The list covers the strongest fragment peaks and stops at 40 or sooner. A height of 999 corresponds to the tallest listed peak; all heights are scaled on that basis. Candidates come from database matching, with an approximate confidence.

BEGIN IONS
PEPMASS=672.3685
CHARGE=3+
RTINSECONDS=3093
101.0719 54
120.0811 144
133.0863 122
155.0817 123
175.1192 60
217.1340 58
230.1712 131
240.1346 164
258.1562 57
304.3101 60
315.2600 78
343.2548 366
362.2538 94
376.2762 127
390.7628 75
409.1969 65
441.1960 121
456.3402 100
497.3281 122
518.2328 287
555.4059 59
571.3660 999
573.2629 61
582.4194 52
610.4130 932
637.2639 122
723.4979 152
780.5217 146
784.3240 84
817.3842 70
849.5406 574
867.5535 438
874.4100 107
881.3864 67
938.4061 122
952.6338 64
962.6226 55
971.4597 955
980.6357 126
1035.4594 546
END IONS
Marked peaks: 120.0811 imm. F | 155.0817 PG internal | 175.1192 y1 | 230.1712 intact tag | 258.1562 y2-CH4SO | 315.2600 a1 | 343.2548 b1 | 409.1969 y7-CH4SO^2 | 441.1960 y7^2 | 497.3281 b3 | 518.2328 y9^2 | 573.2629 y5-CH4SO | 582.4194 a4 | 610.4130 b4 | 637.2639 y5 | 723.4979 b5 | 780.5217 b6 | 784.3240 y6 | 817.3842 y7-CH4SO | 849.5406 b7-H2O | 867.5535 b7 | 874.4100 y8-CH4SO | 881.3864 y7 | 938.4061 y8 | 962.6226 b8-H2O | 971.4597 y9-CH4SO | 980.6357 b8 | 1035.4594 y9
Proposed sequence: [TMT6plex]-LPGLIGSIPGPFGEEM[Oxidation]R
Chance of being right: 99%
Modified residues: a TMT 6/10/11-plex tag on the N-terminus and oxidation on M16; Formula: C88[13C]4H148N21[15N]O26S; Calculated monoisotopic mass: 2014.0760 Da; Mass error: +3.8 ppm; Intensity explained: 76%; Bond coverage: 12 of 16; Protein's organism: Rattus norvegicus; Measured neutral mass: 2014.084 Da; Order not shown by the fragments: P2-G3, G13-M16

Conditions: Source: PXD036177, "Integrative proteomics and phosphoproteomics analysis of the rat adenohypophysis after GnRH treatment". Sample from Rattus norvegicus. The sample: material: adenohypophysis; multiplexed conditions: negative control and GnRH (gonadorelin) treated. Digestion enzyme: trypsin. Setup: Q Exactive HF, HCD.